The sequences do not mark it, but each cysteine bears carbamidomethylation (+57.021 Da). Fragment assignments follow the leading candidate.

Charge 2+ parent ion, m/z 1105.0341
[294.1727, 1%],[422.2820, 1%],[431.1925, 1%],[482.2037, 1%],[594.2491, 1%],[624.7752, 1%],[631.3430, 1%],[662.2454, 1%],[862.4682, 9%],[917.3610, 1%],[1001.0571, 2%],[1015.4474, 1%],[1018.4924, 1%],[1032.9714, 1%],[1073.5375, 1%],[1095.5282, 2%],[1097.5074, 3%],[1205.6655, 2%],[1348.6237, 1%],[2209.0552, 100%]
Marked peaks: y3 at 422.28, y7 at 862.47, y10 at 1205.67, b4 at 482.20, b8 at 917.36, b11 2+ at 624.78
Candidate: THENSANYSPFVPVDEKFK
Assignment confidence: 90%
Mods: none | Elemental formula: C100H145N25O32 | Calculated monoisotopic mass: 2208.0487 Da | Precursor error: +2.2 ppm | Matched intensity: 11% | Bond coverage: 6 of 18 | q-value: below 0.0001 | Observed mass: 2208.054 Da

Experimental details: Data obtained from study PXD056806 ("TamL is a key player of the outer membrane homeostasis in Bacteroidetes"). organism=Flavobacterium johnsoniae. Recorded for this sample: medium: CYE medium. Digested with trypsin. The spectra were recorded on timsTOF Pro.